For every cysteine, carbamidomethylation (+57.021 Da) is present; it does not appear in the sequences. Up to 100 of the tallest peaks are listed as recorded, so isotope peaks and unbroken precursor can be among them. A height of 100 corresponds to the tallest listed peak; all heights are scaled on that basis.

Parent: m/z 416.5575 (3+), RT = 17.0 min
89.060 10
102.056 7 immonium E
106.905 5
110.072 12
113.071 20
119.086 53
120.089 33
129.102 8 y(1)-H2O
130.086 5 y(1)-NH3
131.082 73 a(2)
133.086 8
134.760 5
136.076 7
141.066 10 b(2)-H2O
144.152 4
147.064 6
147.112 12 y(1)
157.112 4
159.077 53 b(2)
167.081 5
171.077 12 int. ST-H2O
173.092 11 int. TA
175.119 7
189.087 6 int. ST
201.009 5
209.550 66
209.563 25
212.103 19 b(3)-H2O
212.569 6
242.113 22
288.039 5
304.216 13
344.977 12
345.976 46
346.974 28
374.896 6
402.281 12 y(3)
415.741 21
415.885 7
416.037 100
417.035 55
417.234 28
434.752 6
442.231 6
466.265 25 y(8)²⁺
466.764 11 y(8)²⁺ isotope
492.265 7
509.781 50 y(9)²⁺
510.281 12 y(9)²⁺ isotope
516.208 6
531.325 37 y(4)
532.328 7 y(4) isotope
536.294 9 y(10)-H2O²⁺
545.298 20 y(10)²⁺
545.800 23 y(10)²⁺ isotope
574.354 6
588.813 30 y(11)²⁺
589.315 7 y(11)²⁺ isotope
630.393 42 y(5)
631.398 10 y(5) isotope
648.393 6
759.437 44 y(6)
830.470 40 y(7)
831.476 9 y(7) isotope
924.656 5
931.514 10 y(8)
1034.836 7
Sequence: ASASTAEVEVRK (firm, 99%)
Mods: none
Molecular formula: C51H90N16O20
Mass error: -0.8 ppm
Share of listed intensity explained: 48%
Neutral mass: 1246.651 Da
Termini: one end was not made by the enzyme

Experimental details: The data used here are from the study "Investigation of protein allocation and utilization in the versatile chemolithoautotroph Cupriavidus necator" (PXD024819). The sample under study is from Cupriavidus necator H16. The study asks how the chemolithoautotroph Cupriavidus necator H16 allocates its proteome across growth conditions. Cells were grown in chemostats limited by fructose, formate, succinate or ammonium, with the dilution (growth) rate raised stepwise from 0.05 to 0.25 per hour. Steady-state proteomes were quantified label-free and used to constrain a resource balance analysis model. The sample: strain: H16 (DSM 428); genome: GCA_000009285.2; material: whole cells; setting: chemostat steady state; medium: minimal medium, ammonium limitation (fructose carbon source); dilution rate: 0.20 per hour. The enzyme used for digestion was trypsin. Acquisition: HCD on Q Exactive HF.